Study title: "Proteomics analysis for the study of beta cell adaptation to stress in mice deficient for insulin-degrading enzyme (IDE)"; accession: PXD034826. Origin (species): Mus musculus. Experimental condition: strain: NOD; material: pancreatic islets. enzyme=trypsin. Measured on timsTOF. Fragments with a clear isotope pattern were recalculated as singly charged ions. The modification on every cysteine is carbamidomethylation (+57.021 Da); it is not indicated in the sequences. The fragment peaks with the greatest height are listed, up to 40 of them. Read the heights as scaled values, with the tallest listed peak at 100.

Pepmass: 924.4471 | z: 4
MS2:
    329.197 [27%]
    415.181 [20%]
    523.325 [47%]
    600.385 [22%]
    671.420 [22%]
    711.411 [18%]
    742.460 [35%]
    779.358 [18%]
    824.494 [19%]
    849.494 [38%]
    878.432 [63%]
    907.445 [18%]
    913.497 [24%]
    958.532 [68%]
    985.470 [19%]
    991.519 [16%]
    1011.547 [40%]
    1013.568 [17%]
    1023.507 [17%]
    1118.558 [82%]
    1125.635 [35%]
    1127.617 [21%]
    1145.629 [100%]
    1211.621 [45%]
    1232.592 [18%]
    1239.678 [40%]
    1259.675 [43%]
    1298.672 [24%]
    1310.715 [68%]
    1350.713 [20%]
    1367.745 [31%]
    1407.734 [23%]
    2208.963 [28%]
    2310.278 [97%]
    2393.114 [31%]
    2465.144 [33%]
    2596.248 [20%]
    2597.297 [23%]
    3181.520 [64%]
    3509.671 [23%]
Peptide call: LADDVDLEQVANETHGHVGADLAALCSEAALQAIR, carrying a sodium ion in place of a proton (+21.982 Da) at an undetermined site
P(correct): 40%
Could also be: none close
Neutral mass: 3693.759 Da
Labelled peaks:
y5	600.385
y6	671.420
y7	742.460
y9	958.532
y10	1118.558
y25	2597.297
y30	3181.520
b4	415.181
b21	2208.963
b23	2393.114
b24(2+)	1232.592